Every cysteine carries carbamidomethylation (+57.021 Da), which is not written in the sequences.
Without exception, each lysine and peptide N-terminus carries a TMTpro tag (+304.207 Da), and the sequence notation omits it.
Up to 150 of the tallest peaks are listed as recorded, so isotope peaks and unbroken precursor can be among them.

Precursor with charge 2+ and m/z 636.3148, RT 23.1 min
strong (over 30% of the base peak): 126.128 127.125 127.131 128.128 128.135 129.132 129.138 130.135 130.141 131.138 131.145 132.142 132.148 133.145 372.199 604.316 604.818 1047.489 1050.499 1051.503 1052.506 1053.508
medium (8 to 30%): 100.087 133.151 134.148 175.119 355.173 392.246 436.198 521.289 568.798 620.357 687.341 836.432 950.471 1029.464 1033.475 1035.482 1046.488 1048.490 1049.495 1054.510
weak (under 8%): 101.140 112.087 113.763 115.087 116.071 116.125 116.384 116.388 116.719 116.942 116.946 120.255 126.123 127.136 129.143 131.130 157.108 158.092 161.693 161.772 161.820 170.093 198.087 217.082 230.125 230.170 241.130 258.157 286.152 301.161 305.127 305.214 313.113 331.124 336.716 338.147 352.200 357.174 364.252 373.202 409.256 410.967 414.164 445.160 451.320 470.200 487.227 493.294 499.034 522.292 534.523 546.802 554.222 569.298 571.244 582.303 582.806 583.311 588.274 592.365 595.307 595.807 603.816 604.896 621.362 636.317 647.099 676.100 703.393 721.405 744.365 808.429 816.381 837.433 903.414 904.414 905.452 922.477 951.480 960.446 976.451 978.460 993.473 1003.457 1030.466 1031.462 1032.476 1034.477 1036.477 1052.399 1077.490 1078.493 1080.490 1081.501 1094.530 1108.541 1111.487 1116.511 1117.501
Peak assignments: Imm-R-NH3 at 112.087; reporter ion at 126.123; reporter ion at 126.128; reporter ion at 127.125; reporter ion at 127.131; reporter ion at 127.136; reporter ion at 128.128; reporter ion at 128.135; reporter ion at 129.132; reporter ion at 129.138; reporter ion at 129.143; reporter ion at 130.135; reporter ion at 130.141; reporter ion at 131.130; reporter ion at 131.138; reporter ion at 131.145; reporter ion at 132.142; reporter ion at 132.148; reporter ion at 133.145; reporter ion at 133.151; reporter ion at 134.148; y1-H2O at 157.108; y1-NH3 at 158.092; y1 at 175.119; y2-CH4SO at 258.157; y2-NH3 at 305.127; intact tag at 305.214; a1 at 364.252; y3-CH4SO at 372.199; y3-CH4SO 13C at 373.202; b1 at 392.246; y3 at 436.198; y4-CH4SO at 487.227; a2 at 493.294; b2 at 521.289; b2 13C at 522.292; y5-CH4SO at 588.274; a3 at 592.365; prec-CH4SO 2+ at 604.316; prec-CH4SO 2+ 13C at 604.818; b3 at 620.357; b3 13C at 621.362; prec 2+ at 636.317; y6-CH4SO at 687.341; b4-H2O at 703.393; b4 at 721.405; y7-CH4SO at 816.381; b5 at 836.432; b5 13C at 837.433; a6 at 922.477; b6 at 950.471; b6 13C at 951.480; b7-NH3 at 1080.490; b7-NH3 13C at 1081.501
Proposed peptides: {"SEVTDNM(+15.99)R": 0.99}
Theoretical neutral mass: 1270.6148 Da
Error: +0.2 ppm
Cleavages seen: 7 of 7
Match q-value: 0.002
Protein match: Retinaldehyde dehydrogenase 3 (ALDH1A3, P47895)
Order not fixed by the main ion series: none

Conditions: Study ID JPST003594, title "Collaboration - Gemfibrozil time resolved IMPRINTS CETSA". Taxon: Homo sapiens. Sample details: strain: PC3; fraction: 17. Protease for the digest: trypsin. Instrument: Q Exactive; fragmentation: HCD.